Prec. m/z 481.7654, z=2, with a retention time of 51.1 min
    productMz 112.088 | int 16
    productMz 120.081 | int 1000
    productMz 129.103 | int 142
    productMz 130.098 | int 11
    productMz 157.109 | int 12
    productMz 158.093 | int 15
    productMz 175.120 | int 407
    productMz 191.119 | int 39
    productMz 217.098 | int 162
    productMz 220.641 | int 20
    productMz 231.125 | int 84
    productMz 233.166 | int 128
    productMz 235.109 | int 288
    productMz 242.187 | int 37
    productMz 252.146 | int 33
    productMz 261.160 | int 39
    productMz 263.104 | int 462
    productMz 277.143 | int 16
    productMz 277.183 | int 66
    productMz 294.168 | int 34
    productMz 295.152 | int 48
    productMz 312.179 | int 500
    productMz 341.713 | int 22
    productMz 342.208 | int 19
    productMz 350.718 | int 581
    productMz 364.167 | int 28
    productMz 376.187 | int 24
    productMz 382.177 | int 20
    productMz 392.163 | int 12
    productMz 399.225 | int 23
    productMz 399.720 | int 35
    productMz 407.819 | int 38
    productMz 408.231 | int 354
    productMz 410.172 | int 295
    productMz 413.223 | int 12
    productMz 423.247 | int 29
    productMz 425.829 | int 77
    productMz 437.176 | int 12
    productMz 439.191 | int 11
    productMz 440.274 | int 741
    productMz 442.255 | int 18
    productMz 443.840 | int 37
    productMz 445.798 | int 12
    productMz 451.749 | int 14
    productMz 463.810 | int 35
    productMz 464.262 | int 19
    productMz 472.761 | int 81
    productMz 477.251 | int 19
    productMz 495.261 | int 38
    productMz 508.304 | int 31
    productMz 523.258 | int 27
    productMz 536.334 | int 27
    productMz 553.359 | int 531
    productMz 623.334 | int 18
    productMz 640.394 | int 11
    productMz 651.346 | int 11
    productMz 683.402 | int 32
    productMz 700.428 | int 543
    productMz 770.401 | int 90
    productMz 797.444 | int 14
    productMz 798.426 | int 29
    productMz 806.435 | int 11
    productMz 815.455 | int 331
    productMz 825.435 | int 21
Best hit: FDFLKHR
Posterior probability: 0.99
Mods: none; Formula: C46H67N13O10; Precursor mass error: +3.0 ppm; Matched intensity: 88%
Annotation: imm. F 120.081, y3 440.274, y5++ 350.718, y5 700.428, y4 553.359, y2 312.179, b2 263.104, y1 175.120, y6++ 408.231, y6 815.455, b3 410.172, a2 235.109, internal-FL-CO 233.166, b6-H2O 770.401, prec-H2O++ 472.761, y4++ 277.183, y2-NH3 295.152, internal-FL 261.160, a4 495.261, internal-LK 242.187, y6-NH3++ 399.720, y2-H2O 294.168, y5-NH3 683.402, y3-NH3 423.247, y6-NH3 798.426, b4 523.258, y4-NH3 536.334, internal-DFL 376.187, y6-H2O++ 399.225, a3 382.177, y5-NH3++ 342.208, imm. R-NH3 112.088, y1-NH3 158.093, y6-H2O 797.444, y1-H2O 157.109, b3-H2O 392.163

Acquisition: Derived from Homo sapiens. The technique used to fragment the peptides was HCD.